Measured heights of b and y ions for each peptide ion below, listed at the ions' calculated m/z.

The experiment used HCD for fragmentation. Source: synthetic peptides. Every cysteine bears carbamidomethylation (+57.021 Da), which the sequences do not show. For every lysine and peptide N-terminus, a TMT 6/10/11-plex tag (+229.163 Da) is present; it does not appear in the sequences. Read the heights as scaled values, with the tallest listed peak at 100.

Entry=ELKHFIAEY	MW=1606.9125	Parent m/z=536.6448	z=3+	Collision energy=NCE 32
m/z (Th)  Intensity  ion
182.081  13  y1
311.124  2  y2
359.213  1  b1
382.161  1  y3
415.281  20  b3++
472.297  1  b2
483.810  100  b4++
557.345  52  b5++
613.887  25  b6++
649.405  17  b7++
713.927  9  b8++
829.555  1  b3

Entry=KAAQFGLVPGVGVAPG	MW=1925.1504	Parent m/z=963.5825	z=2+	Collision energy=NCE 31
m/z (Th)  Intensity  ion
173.092  28  y2
244.129  11  y3
587.428  2  b1
637.405  100  b8++
653.362  19  y8
658.465  2  b2
714.442  10  b10++
729.502  2  b3
763.977  8  b11++
792.487  12  b12++
842.022  8  b13++
857.561  3  b4
877.540  7  b14++
1004.629  2  b5
1061.651  3  b6
1174.735  16  b7
1273.803  37  b8

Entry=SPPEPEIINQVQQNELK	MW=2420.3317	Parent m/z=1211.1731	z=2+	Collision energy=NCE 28
m/z (Th)  Intensity  ion
317.202  18  b1
376.276  12  y1
489.360  6  y2
640.350  18  b4
988.562  6  y6
1053.076  100  y16++

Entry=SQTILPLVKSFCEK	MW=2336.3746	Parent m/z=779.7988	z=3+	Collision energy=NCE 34
m/z (Th)  Intensity  ion
317.202  25  b1
376.276  50  y1
546.308  25  b3
628.857  25  y6++
659.393  50  b4
719.974  50  b9++
772.477  100  b5
783.460  100  y9++
840.002  25  y10++
899.449  25  y5

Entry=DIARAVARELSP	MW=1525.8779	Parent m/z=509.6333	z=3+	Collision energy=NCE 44
m/z (Th)  Intensity  ion
116.071  100  y1
203.103  34  y2
343.213  22  b4++
345.197  72  b1
378.732  5  b5++
428.266  17  b6++
458.281  40  b2
463.785  16  b7++
529.318  24  b3
541.835  4  b8++
591.851  26  y11++
601.330  4  y5
606.357  4  b9++
672.367  10  y6
771.436  7  y7
842.473  12  y8
926.562  2  b7

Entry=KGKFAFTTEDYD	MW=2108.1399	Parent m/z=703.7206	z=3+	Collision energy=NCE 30
m/z (Th)  Intensity  ion
134.045  9  y1
294.218  4  b1++
297.108  39  y2
501.357  4  b3++
574.892  9  b4++
610.410  17  b5++
683.944  26  b6++
734.468  22  b7++
784.992  13  b8++
849.513  26  b9++
907.027  100  b10++
988.558  4  b11++

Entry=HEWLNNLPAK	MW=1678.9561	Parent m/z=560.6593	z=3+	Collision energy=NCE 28
m/z (Th)  Intensity  ion
272.686  22  y3++
329.228  1  y4++
341.679  5  b3++
367.229  2  b1
376.276  9  y1
398.221  5  b4++
447.313  10  y2
455.243  23  b5++
496.272  4  b2
512.264  60  b6++
544.366  100  y3
568.806  24  b7++
657.450  2  y4
682.351  6  b3
771.493  1  y5
795.435  7  b4
909.478  4  b5
1023.521  6  b6
1136.605  5  b7

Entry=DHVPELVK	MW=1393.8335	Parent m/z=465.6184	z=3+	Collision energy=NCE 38
m/z (Th)  Intensity  ion
241.632  8  b2++
291.166  3  b3++
339.692  2  b4++
345.197  38  b1
376.276  51  y1
404.214  5  b5++
407.765  4  y5++
475.344  43  y2
482.256  100  b2
581.324  33  b3
588.428  40  y3
717.471  19  y4
807.420  2  b5
814.524  10  y5

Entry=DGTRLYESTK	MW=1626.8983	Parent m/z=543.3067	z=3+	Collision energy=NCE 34
m/z (Th)  Intensity  ion
239.165  4  y2++
330.187  49  b4++
345.197  34  b1
347.203  1  y4++
376.276  45  y1
386.729  6  b5++
402.219  4  b2
428.734  1  y5++
468.261  9  b6++
477.323  31  y2
503.266  11  b3
532.782  49  b7++
563.327  6  y7++
564.355  82  y3
576.298  8  b8++
613.851  4  y8++
626.822  7  b9++
642.361  100  y9++
693.398  32  y4
856.461  15  y5
969.545  7  y6
1064.557  1  b7